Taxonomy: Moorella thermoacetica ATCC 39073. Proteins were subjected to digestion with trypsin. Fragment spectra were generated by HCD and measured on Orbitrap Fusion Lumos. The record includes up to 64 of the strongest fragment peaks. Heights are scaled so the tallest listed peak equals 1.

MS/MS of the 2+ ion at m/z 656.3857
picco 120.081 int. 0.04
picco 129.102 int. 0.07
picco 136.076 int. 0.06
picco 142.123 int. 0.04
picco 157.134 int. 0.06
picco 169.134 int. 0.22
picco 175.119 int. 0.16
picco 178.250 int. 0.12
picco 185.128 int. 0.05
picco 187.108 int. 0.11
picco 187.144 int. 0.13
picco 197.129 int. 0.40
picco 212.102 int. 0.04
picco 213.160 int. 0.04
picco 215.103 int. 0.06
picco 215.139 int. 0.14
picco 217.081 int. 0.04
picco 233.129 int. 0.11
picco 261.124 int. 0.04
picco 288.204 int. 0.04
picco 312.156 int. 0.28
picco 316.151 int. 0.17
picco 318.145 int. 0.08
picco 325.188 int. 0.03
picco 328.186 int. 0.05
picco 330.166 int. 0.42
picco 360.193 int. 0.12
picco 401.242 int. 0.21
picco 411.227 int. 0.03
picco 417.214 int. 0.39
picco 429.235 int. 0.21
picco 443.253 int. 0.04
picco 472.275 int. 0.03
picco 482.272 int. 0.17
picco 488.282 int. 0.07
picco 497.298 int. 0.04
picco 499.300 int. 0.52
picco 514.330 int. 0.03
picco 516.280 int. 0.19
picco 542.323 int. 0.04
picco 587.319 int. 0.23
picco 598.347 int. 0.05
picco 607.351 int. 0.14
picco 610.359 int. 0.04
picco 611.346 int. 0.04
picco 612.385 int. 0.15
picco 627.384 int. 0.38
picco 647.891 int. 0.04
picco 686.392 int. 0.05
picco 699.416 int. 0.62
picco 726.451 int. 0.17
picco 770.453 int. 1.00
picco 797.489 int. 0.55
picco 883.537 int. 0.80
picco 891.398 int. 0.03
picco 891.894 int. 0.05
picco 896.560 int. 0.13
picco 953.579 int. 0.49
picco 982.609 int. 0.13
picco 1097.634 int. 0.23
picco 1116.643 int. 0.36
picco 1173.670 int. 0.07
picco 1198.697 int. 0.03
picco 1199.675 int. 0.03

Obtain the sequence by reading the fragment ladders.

A neutral mass of 1310.757 Da follows from the precursor at m/z 656.3857 with charge 2+.

The y series is read from the C-terminus and starts from water plus a proton (19.018):
y1 175.119: +156.101 = R
y2 288.204: +113.085 = L/I
y4 499.300: +211.096 = a gap that fits N + P (order open)
y5 612.385: +113.085 = L/I
y6 699.416: +87.031 = S
y7 770.453: +71.037 = A
y8 883.537: +113.084 = L/I
y9 982.609: +99.072 = V
y10 1097.634: +115.025 = D
From the end of the y ladder to the whole peptide (MH+): 214.13 = a gap that fits L/I + T (order open)

From a start of one proton (1.007), the b ions read from the N-terminal end:
b2 215.139: +214.132 = a gap that fits L/I + T (order open)
b3 330.166: +115.027 = D
b4 429.235: +99.069 = V
b5 542.323: +113.088 = L/I

Reading, N- to C-terminus: (214.132 Da)DVLASL(211.096 Da)LR (unresolved stretches are given as masses). L is written for L/I.

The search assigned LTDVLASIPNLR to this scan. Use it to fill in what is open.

LT weighs 214.132, for the gap of 214.132.
PN weighs 211.096, for the gap of 211.096.
The whole peptide comes to 1310.756 Da, against 1310.757 measured.

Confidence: 99%
Matched peaks:
* 157.134 = int. LA-CO
* 175.119 = y1
* 185.128 = int. LA
* 187.108 = int. DV-CO
* 187.144 = a2
* 197.129 = b2-H2O
* 212.102 = int. PN
* 213.160 = int. VL
* 215.103 = int. DV
* 215.139 = b2
* 217.081 = int. TD
* 288.204 = y2
* 312.156 = b3-H2O
* 316.151 = int. TDV
* 325.188 = int. IPN
* 328.186 = int. DVL
* 330.166 = b3
* 401.242 = a4
* 411.227 = b4-H2O
* 429.235 = b4
* 482.272 = y4-NH3
* 499.300 = y4
* 542.323 = b5
* 612.385 = y5
* 699.416 = y6
* 770.453 = y7
* 883.537 = y8
* 982.609 = y9
* 1097.634 = y10